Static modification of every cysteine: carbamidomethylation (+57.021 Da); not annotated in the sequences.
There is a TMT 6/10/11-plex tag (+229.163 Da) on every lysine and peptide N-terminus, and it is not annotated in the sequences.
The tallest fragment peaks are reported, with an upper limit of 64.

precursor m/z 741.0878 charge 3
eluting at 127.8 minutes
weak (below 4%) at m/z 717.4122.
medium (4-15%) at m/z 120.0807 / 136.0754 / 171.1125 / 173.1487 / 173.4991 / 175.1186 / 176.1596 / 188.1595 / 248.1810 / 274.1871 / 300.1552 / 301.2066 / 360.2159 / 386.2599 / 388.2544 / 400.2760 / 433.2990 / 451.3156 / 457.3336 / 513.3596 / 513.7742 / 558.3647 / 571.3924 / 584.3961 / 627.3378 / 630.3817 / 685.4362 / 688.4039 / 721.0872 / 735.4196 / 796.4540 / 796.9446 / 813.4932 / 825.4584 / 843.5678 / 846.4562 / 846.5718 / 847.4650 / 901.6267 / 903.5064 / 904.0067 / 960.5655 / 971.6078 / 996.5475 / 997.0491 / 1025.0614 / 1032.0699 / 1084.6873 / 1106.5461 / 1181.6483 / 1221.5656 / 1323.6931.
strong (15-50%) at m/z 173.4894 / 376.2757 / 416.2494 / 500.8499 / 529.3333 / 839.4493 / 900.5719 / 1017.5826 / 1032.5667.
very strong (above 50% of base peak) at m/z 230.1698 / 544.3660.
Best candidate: WLTSEMEDVKPAK [0.99]
Mods: only the fixed ones; Chemical formula: C92[13C]12H168N19[15N]3O28S; Precursor mass error: -0.8 ppm; Bond coverage: 10 of 12; Stretches of unproven order: M6-E7, P11-A12
Marked peaks:
  230.1698 whole tag
  376.2757 y1+
  388.2544 a1+
  416.2494 b1+
  451.3156 y4++
  500.8499 y5++
  529.3333 b2+
  544.3660 y3+
  558.3647 y6++
  630.3817 b3+
  688.4039 y8++
  717.4122 b4+
  735.4196 p-NH3+++
  839.4493 b10++
  846.4562 b5+
  847.4650 b5+ 13C
  901.6267 y4+
  903.5064 y12++
  904.0067 y12++ 13C
  1106.5461 b7+
  1221.5656 b8+

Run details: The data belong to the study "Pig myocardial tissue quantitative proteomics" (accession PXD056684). The biological source of the sample is Sus scrofa domesticus. Sample conditions: strain: Large White; material: myocardial tissue. Peptides were produced with trypsin as the protease. Acquired on Orbitrap Fusion with HCD.